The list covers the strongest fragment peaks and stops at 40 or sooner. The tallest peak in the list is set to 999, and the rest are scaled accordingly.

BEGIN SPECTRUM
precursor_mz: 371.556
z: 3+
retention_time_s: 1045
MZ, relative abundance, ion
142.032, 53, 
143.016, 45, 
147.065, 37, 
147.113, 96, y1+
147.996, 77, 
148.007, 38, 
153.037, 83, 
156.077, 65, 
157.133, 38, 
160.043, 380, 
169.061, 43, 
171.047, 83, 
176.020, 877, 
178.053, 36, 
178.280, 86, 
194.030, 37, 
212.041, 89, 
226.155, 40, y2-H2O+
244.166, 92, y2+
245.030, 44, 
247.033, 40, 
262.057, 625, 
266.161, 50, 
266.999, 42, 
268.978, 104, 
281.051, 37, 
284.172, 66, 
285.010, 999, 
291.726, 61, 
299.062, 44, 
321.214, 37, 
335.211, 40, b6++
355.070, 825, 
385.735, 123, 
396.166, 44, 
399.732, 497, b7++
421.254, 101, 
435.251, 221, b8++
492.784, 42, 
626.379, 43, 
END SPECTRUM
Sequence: RRLGSVEAPK [probable, 90%]
Mods: none | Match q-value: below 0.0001 | Order not shown by the fragments: R1-V6

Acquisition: Species listed for the study: Homo sapiens and Mus musculus. enzyme=trypsin. Instrument: Orbitrap Fusion Lumos (fragmentation by HCD).